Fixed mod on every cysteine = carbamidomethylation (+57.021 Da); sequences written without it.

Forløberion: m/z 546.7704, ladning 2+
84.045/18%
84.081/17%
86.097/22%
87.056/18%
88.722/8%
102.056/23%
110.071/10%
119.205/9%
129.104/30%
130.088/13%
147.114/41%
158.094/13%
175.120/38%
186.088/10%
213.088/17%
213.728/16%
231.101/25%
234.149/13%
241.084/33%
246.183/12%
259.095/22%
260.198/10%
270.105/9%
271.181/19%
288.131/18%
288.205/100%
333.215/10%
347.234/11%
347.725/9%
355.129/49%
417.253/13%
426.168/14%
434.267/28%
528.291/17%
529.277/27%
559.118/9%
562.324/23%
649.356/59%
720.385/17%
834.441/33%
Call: EENASQSTVK
Conf.: 0.99
Alternative assignments: none
Modifications: none
Molecular formula: C43H73N13O20
Mass error: +15.3 ppm
Bonds covered: 8 of 9
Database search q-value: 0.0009
Protein match: Interleukin enhancer-binding factor 2 (ILF2, Q12905)
Position in protein: 212-221
Organism: Homo sapiens
Termini: one end was not made by the enzyme
Residues whose order the peaks leave open: none
Peak identities: 84.045 imm E-H2O, 84.081 imm K-NH3, 87.056 imm N, 102.056 a1, 129.104 y1-H2O, 130.088 y1-NH3, 147.114 y1, 158.094 int. NA-CO, 186.088 int. NA, 231.101 a2, 241.084 b2-H2O, 246.183 y2, 259.095 b2, 347.234 y3, 355.129 b3-H2O, 426.168 b4-H2O, 434.267 y4, 562.324 y5, 649.356 y6, 720.385 y7, 834.441 y8

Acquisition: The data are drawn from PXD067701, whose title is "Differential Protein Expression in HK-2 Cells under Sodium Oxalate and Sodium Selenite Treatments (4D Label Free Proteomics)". Sample organism: Homo sapiens. The sample: strain: HK-2; material: cells; treatment: sodium oxalate. Peptides were generated by digestion with trypsin. Note that the data were acquired on Q Exactive with HCD fragmentation.